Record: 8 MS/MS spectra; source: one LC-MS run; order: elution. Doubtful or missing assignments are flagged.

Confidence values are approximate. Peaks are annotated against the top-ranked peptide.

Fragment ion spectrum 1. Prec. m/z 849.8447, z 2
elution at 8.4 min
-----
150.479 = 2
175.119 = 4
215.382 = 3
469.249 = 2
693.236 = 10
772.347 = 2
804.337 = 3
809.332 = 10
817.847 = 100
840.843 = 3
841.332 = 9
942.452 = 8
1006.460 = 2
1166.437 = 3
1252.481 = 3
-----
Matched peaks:
ion	m/z
y1 +R	175.119
y8	1006.460
b5	693.236
b9	1166.437
y4-CH4SO	469.249
y8-CH4SO	942.452
p-CH4SO^2	817.847
p-H2O^2	840.843
p-NH3^2	841.332
Plausible peptides:
1. KC[Carbamidomethyl]C[Carbamidomethyl]EDGMRENPM[Oxidation]R, 0.85
2. KC[Carbamidomethyl]C[Carbamidomethyl]EDGM[Oxidation]RENPMR, 0.05
Modifications: carbamidomethylation on C2, carbamidomethylation on C3 and oxidation on M12; Molecular formula: C63H107N23O24S4; Monoisotopic mass: 1697.6742 Da; Explained intensity: 86%; Bond coverage: 3 of 12; Residues whose order the peaks leave open: K1-D5, G6-E9, N10-M12

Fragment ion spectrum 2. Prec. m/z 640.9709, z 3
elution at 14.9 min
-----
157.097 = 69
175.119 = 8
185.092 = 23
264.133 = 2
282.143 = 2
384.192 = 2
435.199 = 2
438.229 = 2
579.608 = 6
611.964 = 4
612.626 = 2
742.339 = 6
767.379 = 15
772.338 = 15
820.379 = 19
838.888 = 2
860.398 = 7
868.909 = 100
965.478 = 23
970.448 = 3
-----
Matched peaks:
ion	m/z
y1 +R	175.119
y6	767.379
y6^2	384.192
y8 +PT	965.478
y12^2	742.339
y14^2 +GV	820.379
y15^2 +P	868.909
y15^3	579.608
b2 +SP	185.092
b3 +P	282.143
b5 +GV	438.229
y15-NH3^2	860.398
b3-H2O	264.133
a2	157.097
Plausible peptides:
1. SPPGVC[Carbamidomethyl]SRDPTPEQTHR, 0.90
Modifications: carbamidomethylation on C6; Molecular formula: C78H125N27O28S; Monoisotopic mass: 1919.8908 Da; Explained intensity: 91%; Bond coverage: 6 of 16; Residues whose order the peaks leave open: S1-P2, G4-V5, C6-D9, P10-T11, P12-H16

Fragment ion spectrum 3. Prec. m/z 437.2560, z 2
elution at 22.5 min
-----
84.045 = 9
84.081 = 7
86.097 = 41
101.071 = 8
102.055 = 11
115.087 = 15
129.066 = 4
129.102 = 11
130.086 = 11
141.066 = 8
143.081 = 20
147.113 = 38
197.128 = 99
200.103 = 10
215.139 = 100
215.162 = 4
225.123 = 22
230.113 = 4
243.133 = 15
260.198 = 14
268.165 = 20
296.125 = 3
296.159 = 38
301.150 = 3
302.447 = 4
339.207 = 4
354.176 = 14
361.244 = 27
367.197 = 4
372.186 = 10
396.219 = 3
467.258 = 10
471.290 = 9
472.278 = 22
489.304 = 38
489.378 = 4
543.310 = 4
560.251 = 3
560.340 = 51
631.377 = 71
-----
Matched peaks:
ion	m/z
y1 +K	147.113
y2 +I	260.198
y3 +T	361.244
y4 +Q	489.304
y5 +A	560.340
y6 +A	631.377
b2 +EL	243.133
y1-H2O	129.102
y1-NH3	130.086
y4-H2O	471.290
y4-NH3	472.278
y5-NH3	543.310
b2-H2O	225.123
b3-H2O	296.159
b4-H2O	367.197
a1	102.055
a2	215.139
int AA-CO	115.087
int AA	143.081
int AQ	200.103
int QT	230.113
int AQT	301.150
int AAQT	372.186
Imm-E-H2O	84.045
Imm-K-NH3	84.081
Imm-L/I	86.097
Imm-Q	101.071
Plausible peptides:
1. ELAAQTIK, 0.98
Modifications: none; Molecular formula: C38H68N10O13; Monoisotopic mass: 872.4967 Da; Explained intensity: 77%; Bond coverage: 6 of 7; Residues whose order the peaks leave open: E1-L2

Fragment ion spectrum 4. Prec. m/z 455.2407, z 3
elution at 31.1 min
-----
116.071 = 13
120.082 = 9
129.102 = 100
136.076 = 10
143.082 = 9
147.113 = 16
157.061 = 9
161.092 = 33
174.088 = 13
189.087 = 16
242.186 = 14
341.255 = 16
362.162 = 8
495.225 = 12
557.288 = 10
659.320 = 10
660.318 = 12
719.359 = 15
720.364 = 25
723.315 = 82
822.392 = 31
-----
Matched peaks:
ion	m/z
y1 +K	147.113
y4 +M[Oxidation]NS	495.225
y6 +PM	723.315
y6^2	362.162
y7 +V	822.392
y1-H2O	129.102
y6-CH4SO	659.320
a2	174.088
int VIK	341.255
Plausible peptides:
1. NSVIKVPMM[Oxidation]NSK, 0.90
Modifications: oxidation on M9; Molecular formula: C57H102N16O18S2; Monoisotopic mass: 1362.6999 Da; Explained intensity: 62%; Bond coverage: 4 of 11; Residues whose order the peaks leave open: N1-K5, P7-M8, M9-S11

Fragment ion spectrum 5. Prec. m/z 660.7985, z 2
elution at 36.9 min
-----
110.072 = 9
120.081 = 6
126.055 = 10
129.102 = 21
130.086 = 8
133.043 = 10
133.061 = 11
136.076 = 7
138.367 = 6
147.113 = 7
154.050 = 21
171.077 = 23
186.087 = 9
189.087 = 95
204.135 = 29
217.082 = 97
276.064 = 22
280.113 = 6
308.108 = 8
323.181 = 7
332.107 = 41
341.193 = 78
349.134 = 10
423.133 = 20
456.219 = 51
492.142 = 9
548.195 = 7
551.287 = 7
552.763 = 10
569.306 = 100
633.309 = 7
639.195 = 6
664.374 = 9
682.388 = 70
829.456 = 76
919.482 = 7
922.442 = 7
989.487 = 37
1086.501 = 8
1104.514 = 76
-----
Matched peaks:
ion	m/z
y1 +K	147.113
y2 +G	204.135
y3 +H	341.193
y4 +D	456.219
y5 +L	569.306
y6 +I	682.388
y7 +F	829.456
y8 +C[Carbamidomethyl]	989.487
y9 +D	1104.514
y9^2	552.763
b2 +SE	217.082
b3 +D	332.107
b4 +C[Carbamidomethyl]	492.142
y1-H2O	129.102
y1-NH3	130.086
y3-H2O	323.181
y6-H2O	664.374
y9-H2O	1086.501
a2	189.087
int DC[Carbamidomethyl]	276.064
int C[Carbamidomethyl]F-CO	280.113
int C[Carbamidomethyl]F	308.108
int DC[Carbamidomethyl]F	423.133
Imm-H	110.072
Imm-F	120.081
Imm-C(cam)	133.043
Plausible peptides:
1. SEDC[Carbamidomethyl]FILDHGK, 0.99
Modifications: carbamidomethylation on C4; Molecular formula: C56H85N15O20S; Monoisotopic mass: 1319.5816 Da; Explained intensity: 87%; Bond coverage: 9 of 10; Residues whose order the peaks leave open: S1-E2

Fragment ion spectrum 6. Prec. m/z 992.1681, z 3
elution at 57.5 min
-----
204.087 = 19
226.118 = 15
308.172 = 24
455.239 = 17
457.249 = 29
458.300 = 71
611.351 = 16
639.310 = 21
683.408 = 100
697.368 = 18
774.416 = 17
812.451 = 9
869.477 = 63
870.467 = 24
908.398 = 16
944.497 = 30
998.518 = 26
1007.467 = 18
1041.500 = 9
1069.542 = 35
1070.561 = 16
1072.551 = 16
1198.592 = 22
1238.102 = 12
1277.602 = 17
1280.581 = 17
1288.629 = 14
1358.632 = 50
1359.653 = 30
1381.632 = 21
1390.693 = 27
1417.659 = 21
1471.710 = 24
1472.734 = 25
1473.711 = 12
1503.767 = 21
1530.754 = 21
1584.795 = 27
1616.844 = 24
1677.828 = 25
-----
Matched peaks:
ion	m/z
y4	458.300
y6 +PQ	683.408
y7 +E	812.451
y8 +G	869.477
y9 +E	998.518
y10 +A	1069.542
y11 +E	1198.592
y12 +C[Carbamidomethyl]	1358.632
y13 +L	1471.710
y14 +L	1584.795
b6	611.351
b7 +Y	774.416
b13	1277.602
b13^2	639.310
b14 +I	1390.693
b15 +L	1503.767
b16 +L	1616.844
int PQ	226.118
Plausible peptides:
1. KPQSAVYSTGSNGILLC[Carbamidomethyl]EAEGEPQPTIK, 0.90
Modifications: carbamidomethylation on C17; Molecular formula: C128H208N34O45S; Monoisotopic mass: 2973.4754 Da; Explained intensity: 58%; Bond coverage: 13 of 27; Residues whose order the peaks leave open: K1-V6, S8-G13, P23-Q24, P25-K28

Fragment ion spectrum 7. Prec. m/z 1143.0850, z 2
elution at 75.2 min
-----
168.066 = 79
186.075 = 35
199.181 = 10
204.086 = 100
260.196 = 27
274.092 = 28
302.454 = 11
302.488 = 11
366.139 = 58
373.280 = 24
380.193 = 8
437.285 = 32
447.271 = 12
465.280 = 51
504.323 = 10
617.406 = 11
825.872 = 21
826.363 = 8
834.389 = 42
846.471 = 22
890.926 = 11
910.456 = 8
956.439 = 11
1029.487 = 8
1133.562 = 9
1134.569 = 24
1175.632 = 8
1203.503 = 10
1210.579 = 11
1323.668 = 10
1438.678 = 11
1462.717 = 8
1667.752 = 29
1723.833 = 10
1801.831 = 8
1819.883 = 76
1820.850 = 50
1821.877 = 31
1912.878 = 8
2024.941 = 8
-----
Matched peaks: -
Plausible peptides: no peptide assigned

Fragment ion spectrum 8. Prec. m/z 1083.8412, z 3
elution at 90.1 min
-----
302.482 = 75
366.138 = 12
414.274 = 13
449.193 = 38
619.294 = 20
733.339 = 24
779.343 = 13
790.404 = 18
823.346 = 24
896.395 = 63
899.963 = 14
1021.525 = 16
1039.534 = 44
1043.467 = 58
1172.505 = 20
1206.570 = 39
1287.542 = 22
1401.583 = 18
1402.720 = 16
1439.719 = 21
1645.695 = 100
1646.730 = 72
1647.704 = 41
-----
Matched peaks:
ion	m/z
y3 +C[Carbamidomethyl]NR	449.193
y5 +GL	619.294
y6 +N	733.339
y7 +Y	896.395
y8 +F	1043.467
y9 +E	1172.505
y11 +DN	1401.583
y13 +PF	1645.695
y13^2	823.346
b8	790.404
b12	1206.570
Plausible peptides:
1. TAGYGINILGMDPLSTPFDNEFYNGLC[Carbamidomethyl]NR, 0.90
Modifications: carbamidomethylation on C27; Molecular formula: C143H213N37O46S2; Monoisotopic mass: 3248.4907 Da; Explained intensity: 54%; Bond coverage: 10 of 28; Residues whose order the peaks leave open: T1-I8, L9-D12, P13-T16, P17-F18, D19-N20, G25-L26, C27-R29

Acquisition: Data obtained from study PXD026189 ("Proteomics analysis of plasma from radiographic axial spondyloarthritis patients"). Sample source (organism): Homo sapiens. Sample details: material: depleted plasma; treatment: adalimumab; clinical group: axial spondyloarthritis, responder. The peptides come from proteins digested with trypsin. Mass spectrometer: Q Exactive HF.